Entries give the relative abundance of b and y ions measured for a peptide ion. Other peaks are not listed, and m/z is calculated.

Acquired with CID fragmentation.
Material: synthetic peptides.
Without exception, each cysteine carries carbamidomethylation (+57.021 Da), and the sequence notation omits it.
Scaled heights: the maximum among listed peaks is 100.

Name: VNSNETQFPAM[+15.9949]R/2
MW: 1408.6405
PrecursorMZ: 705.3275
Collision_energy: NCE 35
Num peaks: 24
214.119 1 b2+
301.151 1 b3+
322.154 2 y2+
383.189 1 y6++
393.191 2 y3+
415.194 2 b4+
490.244 100 y4+
498.234 1 y8++
544.236 6 b5+
555.256 1 y9++
598.772 11 y10++
637.313 57 y5+
645.284 3 b6+
655.793 3 y11++
765.371 15 y6+
773.342 17 b7+
866.419 25 y7+
920.411 35 b8+
995.461 5 y8+
1017.464 1 b9+
1088.501 1 b10+
1109.504 5 y9+
1196.536 9 y10+
1235.536 5 b11+

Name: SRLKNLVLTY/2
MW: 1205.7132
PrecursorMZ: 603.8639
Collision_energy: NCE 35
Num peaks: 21
182.081 5 y1+
244.140 5 b2+
283.129 39 y2+
300.185 1 b5++
357.224 8 b3+
396.213 11 y3+
406.261 11 b7++
462.803 39 b8++
482.297 4 y8++
485.319 19 b4+
513.327 66 b9++
560.348 1 y9++
599.362 1 b5+
608.365 1 y5+
712.446 25 b6+
722.408 1 y6+
811.515 100 b7+
850.503 1 y7+
924.599 79 b8+
963.587 3 y8+
1025.647 4 b9+

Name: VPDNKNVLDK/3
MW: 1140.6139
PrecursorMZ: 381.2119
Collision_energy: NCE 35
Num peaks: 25
147.113 2 y1+
188.116 1 y3++
197.128 2 b2+
237.650 1 y4++
262.140 1 y2+
277.650 1 b5++
294.671 2 y5++
312.155 8 b3+
334.672 1 b6++
358.719 1 y6++
375.224 8 y3+
415.740 17 y7++
426.198 1 b4+
440.748 1 b8++
473.254 25 y8++
498.261 6 b9++
521.780 100 y9++
554.293 3 b5+
588.335 2 y5+
668.336 1 b6+
716.430 1 y6+
767.405 1 b7+
830.473 1 y7+
880.489 1 b8+
945.500 1 y8+

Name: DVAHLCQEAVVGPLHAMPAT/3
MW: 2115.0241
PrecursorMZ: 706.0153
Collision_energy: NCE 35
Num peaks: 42
212.103 1 b4++
215.103 1 b2+
286.140 1 b3+
288.155 8 y3+
314.150 1 y6++
419.196 1 y4+
419.218 1 y8++
423.199 1 b4+
447.729 1 y9++
477.211 1 b8++
490.233 1 y5+
497.263 1 y10++
512.729 1 b9++
536.283 1 b5+
546.797 1 y11++
562.264 3 b10++
582.316 2 y12++
611.798 3 b11++
640.309 4 b12++
646.837 10 y13++
710.866 1 y14++
745.377 1 b14++
824.372 1 b7+
837.429 2 y8+
847.424 1 y16++
849.425 2 b16++
894.450 2 y9+
914.945 100 b17++
915.953 24 y17++
951.472 1 y18++
953.415 1 b8+
963.472 1 b18++
993.519 1 y10+
998.990 3 b19++
1001.006 1 y19++
1024.452 1 b9+
1092.587 1 y11+
1123.520 1 b10+
1163.624 1 y12+
1222.589 1 b11+
1279.610 1 b12+
1292.667 1 y13+

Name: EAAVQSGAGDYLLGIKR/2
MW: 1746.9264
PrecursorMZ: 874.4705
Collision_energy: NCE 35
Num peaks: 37
272.124 5 b3+
303.214 8 y2+
371.193 5 b4+
416.298 4 y3+
473.319 24 y4+
499.251 8 b5+
553.322 2 y10++
581.833 1 y11++
586.283 25 b6+
586.404 25 y5+
625.349 11 y12++
643.305 3 b7+
689.378 20 y13++
699.488 14 y6+
714.342 5 b8+
738.912 33 y14++
771.363 2 b9+
774.431 40 y15++
787.415 1 b16++
809.949 15 y16++
862.551 89 y7+
886.390 7 b10+
977.578 12 y8+
1034.599 66 y9+
1049.453 3 b11+
1105.636 26 y10+
1162.537 74 b12+
1162.658 74 y11+
1249.690 100 y12+
1275.622 7 b13+
1332.643 3 b14+
1377.749 48 y13+
1445.727 8 b15+
1476.817 3 y14+
1547.854 1 y15+
1573.822 6 b16+
1618.891 1 y16+

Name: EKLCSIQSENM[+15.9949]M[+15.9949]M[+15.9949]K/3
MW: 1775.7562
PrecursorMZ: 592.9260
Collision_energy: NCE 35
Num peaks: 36
186.118 3 b3++
221.095 1 y3++
258.145 3 b2+
266.133 1 b4++
294.148 8 y2+
294.613 8 y4++
351.635 25 y5++
366.191 11 b6++
371.229 5 b3+
416.156 19 y6++
430.221 20 b7++
441.184 27 y3+
459.672 89 y7++
473.737 8 b8++
523.701 62 y8++
531.260 19 b4+
538.258 25 b9++
580.243 15 y9++
588.219 5 y4+
618.292 6 b5+
623.759 54 y10++
668.797 12 b11++
702.262 100 y5+
703.775 27 y11++
731.376 34 b6+
742.315 9 b12++
760.317 22 y12++
815.833 21 b13++
824.364 8 y13++
831.305 24 y6+
859.434 28 b7+
918.337 86 y7+
946.466 5 b8+
1046.395 11 y8+
1075.509 6 b9+
1189.552 1 b10+

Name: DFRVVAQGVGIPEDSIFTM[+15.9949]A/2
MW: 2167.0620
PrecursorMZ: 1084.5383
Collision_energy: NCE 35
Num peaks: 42
338.138 1 y3+
419.204 1 b3+
485.206 3 y4+
515.277 1 b10++
518.272 1 b4+
571.819 1 b11++
598.291 1 y5+
617.341 4 b5+
620.346 1 b12++
685.323 1 y6+
688.378 3 b6+
742.381 1 b14++
785.897 1 b15++
800.349 1 y7+
816.436 7 b7+
842.439 1 b16++
873.458 2 b8+
915.973 1 b17++
929.392 1 y8+
953.491 1 y18++
966.497 2 b18++
972.526 18 b9+
1026.445 97 y9+
1029.548 3 b10+
1040.014 7 b19++
1139.529 2 y10+
1142.632 100 b11+
1196.550 12 y11+
1239.684 1 b12+
1295.619 1 y12+
1352.640 6 y13+
1368.727 2 b13+
1480.699 2 y14+
1483.754 2 b14+
1551.736 5 y15+
1570.786 1 b15+
1650.804 1 y16+
1683.870 6 b16+
1749.873 1 y17+
1830.938 4 b17+
1905.974 1 y18+
1931.986 1 b18+

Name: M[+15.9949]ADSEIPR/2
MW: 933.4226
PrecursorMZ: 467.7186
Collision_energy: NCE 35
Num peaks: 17
175.119 8 y1+
219.080 26 b2+
257.653 1 y4++
272.172 100 y2+
301.169 1 y5++
334.107 19 b3+
358.682 2 y6++
385.256 25 y3+
394.201 1 y7++
421.139 9 b4+
514.298 18 y4+
550.181 13 b5+
601.330 45 y5+
663.265 41 b6+
716.357 65 y6+
760.318 3 b7+
787.394 10 y7+

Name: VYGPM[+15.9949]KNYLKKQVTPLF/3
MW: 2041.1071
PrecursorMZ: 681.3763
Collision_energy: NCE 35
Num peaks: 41
263.139 6 b2+
279.170 2 y2+
320.160 3 b3+
376.223 19 y3+
403.697 1 b7++
416.750 1 y7++
417.213 1 b4+
477.271 8 y4+
480.797 2 y8++
485.229 4 b8++
537.340 9 y9++
541.771 9 b9++
564.249 3 b5+
576.339 9 y5+
605.818 10 b10++
669.866 2 b11++
675.893 1 y11++
692.344 2 b6+
704.398 16 y6+
733.895 3 b12++
739.940 1 y12++
783.429 15 b13++
806.387 2 b7+
813.458 2 y13++
832.493 7 y7+
833.953 100 b14++
861.984 10 y14++
882.479 7 b15++
890.495 65 y15++
939.021 45 b16++
960.588 4 y8+
969.450 5 b8+
972.027 8 y16++
1073.672 1 y9+
1082.534 6 b9+
1210.629 1 b10+
1236.735 1 y10+
1338.724 1 b11+
1350.778 1 y11+
1478.873 1 y12+
1565.851 1 b13+

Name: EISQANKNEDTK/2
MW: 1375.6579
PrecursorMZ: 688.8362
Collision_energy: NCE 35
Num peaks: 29
243.134 2 b2+
248.160 51 y2+
330.166 3 b3+
363.187 9 y3+
386.203 1 b7++
443.225 1 b8++
458.225 13 b4+
460.228 6 y8++
492.230 7 y4+
507.746 4 b9++
524.257 15 y9++
529.262 5 b5+
565.260 2 b10++
567.773 64 y10++
606.273 26 y5+
615.784 13 b11++
624.315 41 y11++
643.305 13 b6+
734.368 10 y6+
771.400 5 b7+
848.411 25 y7+
885.442 4 b8+
919.448 55 y8+
1014.485 10 b9+
1047.506 9 y9+
1129.512 100 b10+
1134.539 15 y10+
1230.560 14 b11+
1247.623 1 y11+

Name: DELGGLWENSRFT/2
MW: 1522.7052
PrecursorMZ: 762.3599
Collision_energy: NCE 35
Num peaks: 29
245.077 9 b2+
267.134 11 y2+
358.161 7 b3+
377.180 1 y6++
415.182 6 b4+
423.235 10 y3+
470.220 2 y7++
472.204 6 b5+
510.267 17 y4+
555.272 1 y9++
583.783 4 y10++
585.288 31 b6+
624.310 34 y5+
629.297 52 b11++
640.325 65 y11++
702.831 60 b12++
704.846 5 y12++
753.353 97 y6+
771.367 10 b7+
900.410 21 b8+
939.432 100 y7+
1014.453 11 b9+
1052.516 12 y8+
1101.485 7 b10+
1109.537 19 y9+
1166.559 37 y10+
1257.586 42 b11+
1279.643 4 y11+
1404.654 1 b12+

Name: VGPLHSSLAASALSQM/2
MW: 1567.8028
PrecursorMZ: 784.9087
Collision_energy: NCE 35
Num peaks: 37
254.150 1 b3+
278.117 9 y2+
365.149 21 y3+
367.234 2 b4+
396.224 1 b8++
467.261 3 b10++
478.233 13 y4+
504.293 7 b5+
510.777 4 b11++
546.296 20 b12++
549.270 11 y5+
591.325 6 b6+
601.795 1 y12++
602.838 17 b13++
636.302 40 y6+
646.354 20 b14++
658.337 2 y13++
678.357 7 b7+
706.864 35 y14++
707.339 35 y7+
710.383 41 b15++
735.375 5 y15++
791.441 13 b8+
862.478 43 b9+
891.460 4 y9+
933.515 85 b10+
978.492 3 y10+
1020.547 36 b11+
1065.525 3 y11+
1091.584 44 b12+
1202.583 4 y12+
1204.668 100 b13+
1291.700 35 b14+
1315.667 1 y13+
1412.720 1 y14+
1419.759 1 b15+
1469.742 1 y15+

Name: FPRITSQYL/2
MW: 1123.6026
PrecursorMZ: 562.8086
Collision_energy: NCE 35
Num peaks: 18
245.128 1 b2+
295.165 42 y2+
308.184 1 b5++
401.230 8 b3+
415.730 12 b7++
440.748 3 y7++
489.274 10 y8++
497.261 100 b8++
510.256 6 y4+
514.314 7 b4+
611.304 2 y5+
615.361 18 b5+
702.393 8 b6+
724.388 3 y6+
830.452 88 b7+
880.489 4 y7+
977.541 2 y8+
993.515 14 b8+